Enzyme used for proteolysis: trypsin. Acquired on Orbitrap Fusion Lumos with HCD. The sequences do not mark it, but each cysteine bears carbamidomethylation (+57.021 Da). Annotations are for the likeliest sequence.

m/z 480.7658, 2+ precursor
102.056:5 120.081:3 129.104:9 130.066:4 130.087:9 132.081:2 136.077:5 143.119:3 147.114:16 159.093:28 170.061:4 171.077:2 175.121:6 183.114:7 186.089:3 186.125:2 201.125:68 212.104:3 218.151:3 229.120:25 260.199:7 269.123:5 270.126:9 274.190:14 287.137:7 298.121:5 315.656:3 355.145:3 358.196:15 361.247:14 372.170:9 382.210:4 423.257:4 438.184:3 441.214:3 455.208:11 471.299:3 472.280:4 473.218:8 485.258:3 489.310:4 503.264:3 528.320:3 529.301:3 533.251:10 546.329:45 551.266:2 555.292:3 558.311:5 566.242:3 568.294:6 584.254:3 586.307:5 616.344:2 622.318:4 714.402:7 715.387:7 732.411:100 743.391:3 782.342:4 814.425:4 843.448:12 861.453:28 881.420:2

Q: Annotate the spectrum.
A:
m/z 147.11: y1
m/z 260.20: y2
m/z 361.25: y3
m/z 489.31: y4
m/z 546.33: y5
m/z 732.41: y6
m/z 861.45: y7
m/z 229.12: b2
m/z 129.10: y1-H2O
m/z 130.09: y1-NH3
m/z 471.30: y4-H2O
m/z 472.28: y4-NH3
m/z 528.32: y5-H2O
m/z 529.30: y5-NH3
m/z 714.40: y6-H2O
m/z 715.39: y6-NH3
m/z 358.20: y6-NH3++
m/z 843.45: y7-H2O
m/z 201.13: a2
m/z 186.09: internal-GQ
m/z 287.14: internal-GQT
m/z 372.17: internal-WGQ
m/z 473.22: internal-WGQT
m/z 102.06: E immonium
m/z 159.09: W immonium

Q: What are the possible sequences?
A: VEWGQTIK, firm, 99%

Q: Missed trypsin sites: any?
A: It has none.

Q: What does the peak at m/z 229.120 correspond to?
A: That's b2 at m/z 229.120, in other words the first 2 residues (VE), charge 1+.